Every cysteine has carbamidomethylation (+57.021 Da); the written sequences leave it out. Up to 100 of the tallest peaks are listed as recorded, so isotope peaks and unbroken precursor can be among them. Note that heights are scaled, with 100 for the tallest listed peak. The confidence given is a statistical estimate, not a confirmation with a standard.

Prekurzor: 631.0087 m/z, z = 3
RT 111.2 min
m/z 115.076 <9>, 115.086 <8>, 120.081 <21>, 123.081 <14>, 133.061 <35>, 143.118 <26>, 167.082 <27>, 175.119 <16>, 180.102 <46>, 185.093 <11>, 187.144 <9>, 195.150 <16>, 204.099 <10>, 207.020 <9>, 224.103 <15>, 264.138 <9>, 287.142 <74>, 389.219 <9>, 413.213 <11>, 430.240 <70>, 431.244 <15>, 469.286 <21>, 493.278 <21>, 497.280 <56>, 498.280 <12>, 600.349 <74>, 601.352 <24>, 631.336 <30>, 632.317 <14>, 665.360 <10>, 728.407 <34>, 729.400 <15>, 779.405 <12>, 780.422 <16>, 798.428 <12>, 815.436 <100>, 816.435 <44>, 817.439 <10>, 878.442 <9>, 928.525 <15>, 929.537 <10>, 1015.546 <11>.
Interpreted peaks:
- 175.119: y1
- 430.240: y4
- 600.349: y6
- 728.407: y7
- 815.436: y8
- 928.525: y9
- 1015.546: y10
- 287.142: b2
- 497.280: b4
- 665.360: b6
- 779.405: b8
- 413.213: y4-NH3
- 469.286: a4
- 167.082: PS-H2O internal
- 185.093: PS internal
- 493.278: PLPAGG internal
- 431.244: y4 isotope
- 498.280: b4 isotope
- 601.352: y6 isotope
- 816.435: y8 isotope
- 817.439: y8 2nd isotope
Peptide: (+26)-IM(ox)PLPAGGPSISQGLPASR
P(correct): 90%
Alternative assignments: nothing close
PTMs: an acetaldehyde adduct on the N-terminus and oxidation on M2 | Precursor error: +0.5 ppm | Explained intensity: 66% | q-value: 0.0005

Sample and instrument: The proteins underwent trypsin digestion. Fragmentation used: HCD.